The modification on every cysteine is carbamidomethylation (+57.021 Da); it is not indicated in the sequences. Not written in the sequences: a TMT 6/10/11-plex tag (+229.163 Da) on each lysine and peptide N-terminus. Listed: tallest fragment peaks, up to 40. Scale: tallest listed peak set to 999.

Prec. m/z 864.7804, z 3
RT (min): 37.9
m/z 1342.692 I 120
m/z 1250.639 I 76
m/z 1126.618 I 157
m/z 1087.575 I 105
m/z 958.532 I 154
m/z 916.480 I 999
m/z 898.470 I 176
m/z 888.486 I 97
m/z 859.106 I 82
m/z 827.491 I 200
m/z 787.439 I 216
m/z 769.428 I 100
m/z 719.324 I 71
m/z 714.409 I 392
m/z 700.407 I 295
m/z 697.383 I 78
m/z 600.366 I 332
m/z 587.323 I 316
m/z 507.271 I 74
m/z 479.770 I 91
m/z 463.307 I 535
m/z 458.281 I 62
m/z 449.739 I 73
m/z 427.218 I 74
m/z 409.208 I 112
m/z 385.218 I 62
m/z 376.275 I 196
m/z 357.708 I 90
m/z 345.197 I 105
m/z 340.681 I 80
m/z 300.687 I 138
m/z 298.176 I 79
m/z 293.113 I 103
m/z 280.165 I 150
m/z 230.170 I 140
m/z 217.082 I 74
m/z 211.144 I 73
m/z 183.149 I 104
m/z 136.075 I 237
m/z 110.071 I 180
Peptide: DLEISEPLSEYEMLNHSK
Posterior probability: 99%
Alternative assignments: none close
Molecular formula: C108[13C]8H184N24[15N]2O38S; Monoisotopic mass: 2591.3195 Da; Precursor mass error: -0.0 ppm; Share of listed intensity explained: 94%; Cleavages seen: 15 of 17; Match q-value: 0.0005; Precursor neutral mass: 2591.319 Da; Stretches of unproven order: P7-L8, S9-E10
Ions assigned:
* 110.071 = imm(H)
* 136.075 = imm(Y)
* 183.149 = int(PL-28)
* 211.144 = int(PL)
* 217.082 = int(SE)
* 230.170 = intact tag
* 280.165 = int(PLS-18)
* 293.113 = int(EY)
* 298.176 = int(PLS)
* 300.687 = y3^2+
* 345.197 = b1
* 357.708 = y4^2+
* 376.275 = y1
* 427.218 = int(ISEP)
* 458.281 = b2
* 463.307 = y2
* 479.770 = y6^2+
* 587.323 = b3
* 600.366 = y3
* 697.383 = y4-17
* 700.407 = b4
* 714.409 = y4
* 719.324 = int(PLSEYE)
* 769.428 = b5-18
* 787.439 = b5
* 827.491 = y5
* 859.106 = p-17^3+
* 888.486 = a6
* 898.470 = b6-18
* 916.480 = b6
* 958.532 = y6
* 1087.575 = y7
* 1126.618 = b8
* 1250.639 = y8
* 1342.692 = b10

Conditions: The sample was obtained from Chryseobacterium sp. P567. Sample details: strain: WX1; material: cells; time: 24 h; medium: doxycycline degradation medium. Digestion protease: trypsin. Mass spectrometer: Orbitrap Exploris 480. Fragmentation method: HCD.